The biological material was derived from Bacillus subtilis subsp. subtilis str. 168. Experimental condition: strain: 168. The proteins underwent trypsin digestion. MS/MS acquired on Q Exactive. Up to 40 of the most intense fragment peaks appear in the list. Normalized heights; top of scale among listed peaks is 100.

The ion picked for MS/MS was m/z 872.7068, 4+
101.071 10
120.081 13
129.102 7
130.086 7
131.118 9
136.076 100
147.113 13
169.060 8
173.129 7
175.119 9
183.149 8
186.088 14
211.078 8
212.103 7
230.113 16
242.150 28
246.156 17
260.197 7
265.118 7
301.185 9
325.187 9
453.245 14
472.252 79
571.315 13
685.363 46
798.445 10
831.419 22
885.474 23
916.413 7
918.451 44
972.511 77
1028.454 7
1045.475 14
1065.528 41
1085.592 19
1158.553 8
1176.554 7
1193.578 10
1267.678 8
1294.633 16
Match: ANPSLLDKVTVEYYGAQTPLNQLSSINVPEAR
ID confidence: 90%
Other candidates: none found
Modifications: none
Elemental formula: C154H247N41O51
Precursor error: -0.4 ppm
Intensity explained: 65%
Backbone bonds with an ion: 11 of 31
Protein match: Ribosome-recycling factor (frr, P81101)
Residues the ladder does not order: A1-N2, P3-E12, Y13-Q22, P29-E30
Assigned peaks: 101.07 Imm-Q, 136.08 Imm-Y, 169.06 b2-NH3, 175.12 y1, 186.09 b2, 212.10 int(NP), 230.11 int(QT), 242.15 int(QL), 246.16 y2, 325.19 int(PLN), 453.25 int(PLNQ), 472.25 y4, 571.32 y5, 685.36 y6, 798.45 y7, 885.47 y8, 972.51 y9, 1085.59 y10, 1267.68 b12